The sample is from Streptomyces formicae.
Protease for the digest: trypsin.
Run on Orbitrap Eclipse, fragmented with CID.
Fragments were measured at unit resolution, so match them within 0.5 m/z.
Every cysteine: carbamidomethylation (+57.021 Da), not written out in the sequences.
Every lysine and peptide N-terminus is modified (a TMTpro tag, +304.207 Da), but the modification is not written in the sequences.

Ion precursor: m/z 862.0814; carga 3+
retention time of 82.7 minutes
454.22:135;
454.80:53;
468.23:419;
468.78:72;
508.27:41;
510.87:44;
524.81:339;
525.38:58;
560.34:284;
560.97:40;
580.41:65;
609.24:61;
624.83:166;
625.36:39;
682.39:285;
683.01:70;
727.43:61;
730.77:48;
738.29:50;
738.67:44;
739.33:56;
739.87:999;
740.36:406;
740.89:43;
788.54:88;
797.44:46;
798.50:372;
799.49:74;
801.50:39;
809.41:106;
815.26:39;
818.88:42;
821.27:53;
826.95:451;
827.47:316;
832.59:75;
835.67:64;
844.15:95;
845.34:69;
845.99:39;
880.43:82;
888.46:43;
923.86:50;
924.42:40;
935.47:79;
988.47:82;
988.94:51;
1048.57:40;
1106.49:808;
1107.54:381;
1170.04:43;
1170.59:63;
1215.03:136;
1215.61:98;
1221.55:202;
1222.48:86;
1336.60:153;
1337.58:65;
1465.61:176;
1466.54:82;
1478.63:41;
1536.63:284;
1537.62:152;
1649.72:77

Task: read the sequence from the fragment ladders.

The precursor at m/z 862.0814, charge 3+, has a neutral mass of 2583.222 Da.

y series, C-terminal end first, starting from the mass of water plus a proton (19.018):
y? 508.27: +489.25 = a gap that fits G + K(+304.21) (order open)
y? 609.24: +100.97 = T
y? 738.29: +129.05 = E
y? 809.41: +71.12 = A
y? 880.43: +71.02 = A
y? 1106.49: +226.06 = a gap that fits E + P, or L/I + L/I (order open)
y? 1221.55: +115.06 = D
y? 1336.60: +115.05 = D
y? 1465.61: +129.01 = E
y? 1536.63: +71.02 = A
y? 1649.72: +113.09 = L/I
Gap between the last y ion and the whole peptide (MH+): 934.51 = a gap, not read here

b series from the N-terminal end, starting value H+ (1.007):
b2 580.41: +579.40 = a gap that fits C(+57.02) + D, or F + Q, or M(+15.99) + Q, after taking off the terminal +304.21 (order open)
b3 727.43: +147.02 = F
b4 798.50: +71.07 = A
b5 935.47: +136.97 = H
b6 1048.57: +113.10 = L/I
b? 1478.63: +430.06 = a gap, not read here

Combined: [579.40 Da]FAHLAEDD[226.06 Da]AAET[489.25 Da]. These steps give only the mass of each gap. L = Leu or Ile.

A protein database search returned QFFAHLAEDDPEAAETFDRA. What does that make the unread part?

579.40 Da is (tmtpro)-QF, whose residues add up to 579.334.
226.06 Da is PE, whose residues add up to 226.095.
489.25 Da is FDRA, whose residues add up to 489.234.
Peptide mass: 2583.220 Da (calculated).

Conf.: 0.99
Assignments:
b10 2+: 739.87
y10: 1106.49
b5 2+: 468.23
y10 iso1: 1107.54
b4: 798.50
b6 2+: 524.81
b9 2+: 682.39
y14: 1536.63
b7 2+: 560.34
y11: 1221.55
y13: 1465.61
b8 2+: 624.83
y12: 1336.60
y14 iso1: 1537.62
y7: 809.41
b12-H2O 2+: 844.15
b11 2+: 788.54
y11 iso1: 1222.48
y8: 880.43
y13 iso1: 1466.54
b15 2+: 988.47
b5: 935.47
y15: 1649.72
b4 iso1: 799.49
y12 iso1: 1337.58
b2: 580.41
b3: 727.43
y5: 609.24
y6: 738.29
b13 2+: 888.46
b18 2+: 1170.04
b10: 1478.63
y4: 508.27
b6: 1048.57